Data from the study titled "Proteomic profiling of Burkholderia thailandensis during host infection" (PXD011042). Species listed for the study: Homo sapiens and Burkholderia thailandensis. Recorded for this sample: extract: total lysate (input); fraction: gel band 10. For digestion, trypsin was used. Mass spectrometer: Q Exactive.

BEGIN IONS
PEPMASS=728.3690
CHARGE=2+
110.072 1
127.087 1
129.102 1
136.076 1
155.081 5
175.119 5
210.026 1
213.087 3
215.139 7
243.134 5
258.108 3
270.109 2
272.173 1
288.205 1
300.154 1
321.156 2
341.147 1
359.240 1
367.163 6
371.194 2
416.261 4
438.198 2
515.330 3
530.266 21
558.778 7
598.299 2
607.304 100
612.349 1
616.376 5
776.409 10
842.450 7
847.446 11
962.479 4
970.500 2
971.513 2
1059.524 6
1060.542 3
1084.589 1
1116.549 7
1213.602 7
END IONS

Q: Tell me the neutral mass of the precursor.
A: That works out to 1454.723 Da: (m/z − 1.00728) × 2.

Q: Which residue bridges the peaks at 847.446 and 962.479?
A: The spacing of 115.033 matches aspartate (D), whose residue mass is 115.027.

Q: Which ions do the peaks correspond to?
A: 175.119 y1+ +R; 288.205 y2+ +I; 359.240 y3+ +A; 416.261 y4+ +G; 515.330 y5+ +V; 616.376 y6+ +T; 776.409 y7+ +C(+57.02); 847.446 y8+ +A; 962.479 y9+ +D; 1059.524 y10+ +P; 530.266 y10++; 1116.549 y11+ +G; 558.778 y11++; 1213.602 y12+ +P; 607.304 y12++; 243.134 b2+ +LE; 598.299 y12-H2O++; 215.139 a2+; 127.087 internal-PG-CO; 155.081 internal-PG; 213.087 internal-PD; 270.109 internal-GPD; 341.147 internal-GPDA; 367.163 internal-PGPD; 438.198 internal-PGPDA

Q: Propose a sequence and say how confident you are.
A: LEPGPDAC(+57.02)TVGAIR 99%

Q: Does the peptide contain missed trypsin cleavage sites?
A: None present.

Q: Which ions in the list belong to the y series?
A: y1, y2, y3, y4, y5, y6, y7, y8, y9, y10, y11 and y12.

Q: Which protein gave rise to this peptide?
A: Polyketide cyclase / dehydrase and lipid transport family protein (C7S16_6876, A0AAW9D0E5, Burkholderia thailandensis), residues 40 to 53.